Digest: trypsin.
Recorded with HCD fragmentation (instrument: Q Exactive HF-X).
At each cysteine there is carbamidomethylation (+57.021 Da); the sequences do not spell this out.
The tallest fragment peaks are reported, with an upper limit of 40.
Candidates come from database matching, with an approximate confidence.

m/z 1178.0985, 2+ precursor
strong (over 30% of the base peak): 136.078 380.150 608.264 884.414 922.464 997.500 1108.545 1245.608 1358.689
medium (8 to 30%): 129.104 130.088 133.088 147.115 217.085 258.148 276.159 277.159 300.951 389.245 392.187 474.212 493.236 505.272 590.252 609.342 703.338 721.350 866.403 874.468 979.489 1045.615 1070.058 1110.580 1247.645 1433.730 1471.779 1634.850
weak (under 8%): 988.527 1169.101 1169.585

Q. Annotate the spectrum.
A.
m/z 147.115: y1 +K
m/z 276.159: y2 +E
m/z 389.245: y3 +L
m/z 922.464: y8
m/z 1108.545: y9 +W
m/z 1245.608: y10 +H
m/z 1358.689: y11 +I
m/z 1471.779: y12 +L
m/z 1634.850: y13 +Y
m/z 874.468: y14++ +L
m/z 988.527: y16++ +LD
m/z 1070.058: y17++ +Y
m/z 217.085: b2 +TD
m/z 380.150: b3 +Y
m/z 493.236: b4 +L
m/z 608.264: b5 +D
m/z 721.350: b6 +L
m/z 884.414: b7 +Y
m/z 997.500: b8 +L
m/z 1110.580: b9 +I
m/z 1247.645: b10 +H
m/z 1433.730: b11 +W
m/z 129.104: y1-H2O
m/z 130.088: y1-NH3
m/z 258.148: y2-H2O
m/z 590.252: b5-H2O
m/z 703.338: b6-H2O
m/z 866.403: b7-H2O
m/z 979.489: b8-H2O
m/z 1169.101: precursor-H2O++
m/z 1169.585: precursor-NH3++
m/z 277.159: internal-YL
m/z 392.187: internal-DYL
m/z 505.272: internal-YLDL
m/z 136.078: immonium Y

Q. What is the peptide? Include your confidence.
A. TDYLDLYLIHWPSEGYLEK
Estimated confidence: secure

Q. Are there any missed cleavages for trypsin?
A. Missed sites: 0.

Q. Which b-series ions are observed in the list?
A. b2, b3, b4, b5, b6, b7, b8, b9, b10 and b11.

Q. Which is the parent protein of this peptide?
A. Aldo/keto reductase (MX635_10690, A0AAW8RD79, Carnobacterium divergens), residues 102 to 120; it is shared, with other genes numbering 1.